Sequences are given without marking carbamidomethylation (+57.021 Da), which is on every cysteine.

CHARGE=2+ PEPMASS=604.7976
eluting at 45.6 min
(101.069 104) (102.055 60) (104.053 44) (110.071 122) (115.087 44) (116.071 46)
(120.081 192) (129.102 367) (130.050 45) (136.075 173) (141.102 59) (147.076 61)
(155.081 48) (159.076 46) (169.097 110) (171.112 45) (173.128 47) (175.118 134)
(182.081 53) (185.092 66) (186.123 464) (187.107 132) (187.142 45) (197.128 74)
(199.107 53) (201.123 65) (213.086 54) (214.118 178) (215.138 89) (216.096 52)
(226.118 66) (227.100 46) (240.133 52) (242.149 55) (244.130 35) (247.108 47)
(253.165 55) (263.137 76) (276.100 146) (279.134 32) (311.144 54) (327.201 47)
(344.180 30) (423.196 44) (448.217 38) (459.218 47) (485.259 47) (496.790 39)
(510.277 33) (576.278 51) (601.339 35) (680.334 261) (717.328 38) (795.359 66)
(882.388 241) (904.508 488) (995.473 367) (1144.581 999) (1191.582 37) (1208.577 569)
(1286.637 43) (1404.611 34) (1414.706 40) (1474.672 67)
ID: NVLSDSRPASY
Confidence in the match: highly likely, 85%
Other contenders: NVLGHMQQGGAP (less likely, 5%)
Another sequence also explains some of the peaks.
PTMs: none
Molecular formula: C51H81N15O19
Calculated mass: 1207.5833 Da
Mass error: -2.2 ppm
Intensity explained: 33%
Cleavages seen: 5 of 10
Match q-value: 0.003
Protein's organism: Mus musculus
Stretches of unproven order: N1-V2, S6-S10
What each peak is, assuming the first: imm(Y) = 136.08, y1+ = 182.08, a2+ = 186.12, b2+ = 214.12, b3+ = 327.20, y5-NH3+ = 576.28, y6+ = 680.33, y7+ = 795.36, y8+ = 882.39, y9+ = 995.47, p+ = 1208.58

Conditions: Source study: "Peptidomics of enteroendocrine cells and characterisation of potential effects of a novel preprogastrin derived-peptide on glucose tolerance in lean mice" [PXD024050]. Organism(s): Mus musculus. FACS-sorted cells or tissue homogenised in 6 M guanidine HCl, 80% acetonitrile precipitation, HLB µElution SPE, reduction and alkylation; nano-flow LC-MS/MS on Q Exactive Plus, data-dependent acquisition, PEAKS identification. No digest: the peptides were measured without adding a protease.